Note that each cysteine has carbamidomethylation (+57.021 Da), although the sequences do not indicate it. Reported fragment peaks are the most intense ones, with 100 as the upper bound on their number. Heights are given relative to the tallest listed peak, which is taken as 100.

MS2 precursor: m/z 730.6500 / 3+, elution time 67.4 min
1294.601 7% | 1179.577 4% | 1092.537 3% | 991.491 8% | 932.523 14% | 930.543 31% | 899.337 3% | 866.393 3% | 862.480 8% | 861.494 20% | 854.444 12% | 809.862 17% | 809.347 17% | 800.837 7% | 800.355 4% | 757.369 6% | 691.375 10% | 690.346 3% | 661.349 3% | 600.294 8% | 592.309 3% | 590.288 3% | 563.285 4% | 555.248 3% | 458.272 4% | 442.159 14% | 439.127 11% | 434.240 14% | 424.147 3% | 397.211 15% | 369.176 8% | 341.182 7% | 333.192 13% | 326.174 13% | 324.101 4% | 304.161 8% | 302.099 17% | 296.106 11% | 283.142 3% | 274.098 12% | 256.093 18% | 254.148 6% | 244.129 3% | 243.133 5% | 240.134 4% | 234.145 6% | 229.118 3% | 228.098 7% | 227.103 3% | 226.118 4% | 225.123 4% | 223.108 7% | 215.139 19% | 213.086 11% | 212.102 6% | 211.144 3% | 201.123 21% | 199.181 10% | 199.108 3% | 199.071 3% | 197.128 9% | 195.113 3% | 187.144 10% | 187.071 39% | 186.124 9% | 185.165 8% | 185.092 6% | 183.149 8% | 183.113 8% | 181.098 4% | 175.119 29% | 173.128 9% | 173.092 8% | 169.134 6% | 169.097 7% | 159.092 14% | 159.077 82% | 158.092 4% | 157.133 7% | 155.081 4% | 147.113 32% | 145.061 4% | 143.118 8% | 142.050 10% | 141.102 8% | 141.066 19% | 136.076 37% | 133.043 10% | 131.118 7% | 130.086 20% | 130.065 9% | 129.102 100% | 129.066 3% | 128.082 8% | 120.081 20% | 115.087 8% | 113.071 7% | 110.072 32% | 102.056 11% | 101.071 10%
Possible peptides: {"N[+0.9840]ADGTICYDSTHYKETWK": 0.99}
Molecular formula: C95H136N24O34S | Backbone bonds with an ion: 13 of 17 | From protein: Aldo-keto reductase family 1 member A1 (AKR1A1, P14550) | Stretches of unproven order: N1-A2, G4-I6, C7-Y8
Fragment matches:
y1 147.113
y2 333.192
y3 434.240
y4 563.285
y5 691.375
y6 854.444
y7 991.491
y8 1092.537
y9 1179.577
y9++ 590.288
y10 1294.601
y12++ 809.347
b2 187.071
b3 302.099
y1-H2O 129.102
y1-NH3 130.086
y12-H2O++ 800.355
y12-NH3++ 800.837
b5-H2O 442.159
b6-H2O 555.248
a2 159.077
a3 274.098
internal CYD 439.127
Imm-E 102.056
Imm-H 110.072
Imm-C(cam) 133.043
Imm-Y 136.076
Imm-W 159.092

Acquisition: The sample was prepared from Homo sapiens. Protein cleavage by trypsin. Precursor fragmentation: HCD.